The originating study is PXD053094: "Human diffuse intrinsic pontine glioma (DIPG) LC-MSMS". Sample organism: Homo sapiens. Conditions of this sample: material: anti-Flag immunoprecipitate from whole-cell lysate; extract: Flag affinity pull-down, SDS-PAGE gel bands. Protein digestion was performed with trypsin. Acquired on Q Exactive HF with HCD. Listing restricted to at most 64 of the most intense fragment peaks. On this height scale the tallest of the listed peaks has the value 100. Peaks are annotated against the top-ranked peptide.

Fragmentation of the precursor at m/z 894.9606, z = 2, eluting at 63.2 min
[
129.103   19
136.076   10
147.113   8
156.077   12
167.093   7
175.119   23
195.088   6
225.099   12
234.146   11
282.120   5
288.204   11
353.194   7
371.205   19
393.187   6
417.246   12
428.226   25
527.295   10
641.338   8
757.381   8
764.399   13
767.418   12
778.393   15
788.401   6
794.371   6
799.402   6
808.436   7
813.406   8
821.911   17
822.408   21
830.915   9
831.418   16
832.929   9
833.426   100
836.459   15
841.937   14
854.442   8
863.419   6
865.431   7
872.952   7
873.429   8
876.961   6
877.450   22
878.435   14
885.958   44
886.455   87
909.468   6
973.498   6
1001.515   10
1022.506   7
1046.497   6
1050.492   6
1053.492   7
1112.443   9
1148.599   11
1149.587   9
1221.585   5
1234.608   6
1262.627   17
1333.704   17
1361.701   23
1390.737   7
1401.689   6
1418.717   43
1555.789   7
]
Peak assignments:
precursor-NH3++ 886.455
precursor-H2O++ 885.958
b13 1418.717
y4 428.226
b12 1361.701
b15++ iso1 822.408
y1-H2O 129.103
y3 371.205
a12 1333.704
b11 1262.627
b15++ 821.911
b14++ 778.393
int(HS) 225.099
b7 767.418
b10 1148.599
y2 234.146
b9 1001.515
y5 527.295
y6 641.338
b15-NH3++ 813.406
y1 147.113
b8 854.442
y3-H2O 353.194
y9 1022.506
int(GH-CO) 167.093
b14 1555.789
int(GH) 195.088
y7 788.401
b13-NH3 1401.689
int(GHS) 282.120
Proposed sequence: RPSQNAISFFNVGHSK
ID confidence: confident, 99%
Mods: none
Calculated monoisotopic mass: 1787.9067 Da
Precursor mass error: -0.0 ppm
Matched intensity: 55%
From protein: Oxysterol-binding protein-related protein 11 (OSBPL11, Q9BXB4)
Protein positions: 187-202